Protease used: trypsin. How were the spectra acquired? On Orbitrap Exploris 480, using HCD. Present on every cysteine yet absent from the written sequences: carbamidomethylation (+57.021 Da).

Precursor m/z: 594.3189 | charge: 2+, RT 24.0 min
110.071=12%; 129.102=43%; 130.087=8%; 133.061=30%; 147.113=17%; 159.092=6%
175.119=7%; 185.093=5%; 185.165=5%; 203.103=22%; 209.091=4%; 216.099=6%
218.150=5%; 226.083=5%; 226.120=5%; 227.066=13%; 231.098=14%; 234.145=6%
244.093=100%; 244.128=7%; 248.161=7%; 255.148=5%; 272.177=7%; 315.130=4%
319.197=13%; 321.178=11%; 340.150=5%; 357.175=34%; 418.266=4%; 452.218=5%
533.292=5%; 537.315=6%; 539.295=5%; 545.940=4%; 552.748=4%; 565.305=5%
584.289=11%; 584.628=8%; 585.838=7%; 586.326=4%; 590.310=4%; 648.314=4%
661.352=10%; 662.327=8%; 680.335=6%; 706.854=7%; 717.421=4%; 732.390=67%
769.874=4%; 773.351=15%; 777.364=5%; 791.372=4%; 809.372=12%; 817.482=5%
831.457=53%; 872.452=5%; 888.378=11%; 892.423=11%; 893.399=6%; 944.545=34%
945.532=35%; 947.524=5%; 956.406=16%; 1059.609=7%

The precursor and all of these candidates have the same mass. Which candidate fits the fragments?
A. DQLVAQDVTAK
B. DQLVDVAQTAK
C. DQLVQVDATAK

A; DQLVAQDVTAK.

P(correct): 0.99
Assignments:
b(2) 244.093
y(7) 732.390
y(8) 831.457
y(1)-H2O 129.102
y(9) 944.545
b(3) 357.175
y(1) 147.113
y(3) 319.197
b(2)-NH3 227.066
y(6) 661.352
y(1)-NH3 130.087
a(2) 216.099
y(5) 533.292
b(2)-H2O 226.083
b(3)-NH3 340.150
y(2) 218.150
y(4) 418.266
int. AQD 315.130
Likely interfering peptide: TEM[+15.9949]EDLMSSK (2+), giving b(2) 231.098, y(2) 234.145, y(3) 321.178, y(4) 452.218, y(5) 565.305, y(7) 809.372, y(8) 956.406